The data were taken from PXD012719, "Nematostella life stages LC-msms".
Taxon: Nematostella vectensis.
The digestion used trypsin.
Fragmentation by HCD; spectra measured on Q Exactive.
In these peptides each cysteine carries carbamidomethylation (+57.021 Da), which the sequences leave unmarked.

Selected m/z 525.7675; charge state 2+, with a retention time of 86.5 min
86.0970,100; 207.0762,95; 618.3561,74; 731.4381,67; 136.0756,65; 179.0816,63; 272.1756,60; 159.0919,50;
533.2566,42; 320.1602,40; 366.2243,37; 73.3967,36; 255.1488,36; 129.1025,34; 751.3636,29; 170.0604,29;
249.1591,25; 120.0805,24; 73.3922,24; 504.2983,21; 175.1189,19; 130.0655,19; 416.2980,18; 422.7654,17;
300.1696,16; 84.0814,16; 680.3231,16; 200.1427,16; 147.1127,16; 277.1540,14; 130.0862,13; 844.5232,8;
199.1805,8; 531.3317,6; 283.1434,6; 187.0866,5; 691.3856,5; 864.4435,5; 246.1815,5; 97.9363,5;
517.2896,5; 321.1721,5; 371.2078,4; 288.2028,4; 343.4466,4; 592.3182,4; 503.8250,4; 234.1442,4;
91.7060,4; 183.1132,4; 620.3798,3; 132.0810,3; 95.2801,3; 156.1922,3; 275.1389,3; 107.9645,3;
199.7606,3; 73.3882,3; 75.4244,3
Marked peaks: 147.1127 is y1, 234.1442 is y2, 321.1721 is y3, 533.2566 is y5, 680.3231 is y6, 751.3636 is y7, 864.4435 is y8, 300.1696 is b2, 371.2078 is b3, 129.1025 is y1-18, 130.0862 is y1-17, 272.1756 is a2, 84.0814 is imm. K-17, 86.0970 is imm. L/I, 120.0805 is imm. F, 159.0919 is imm. W
Peptide call: WLAFPDSSK
Certainty: 0.99
Formula: C50H71N11O14
Theoretical neutral mass: 1049.5182 Da
Intensity explained: 35%
Cleavages seen: 7 of 8
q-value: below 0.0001
Observed mass: 1049.520 Da
Residues whose order the peaks leave open: P5-D6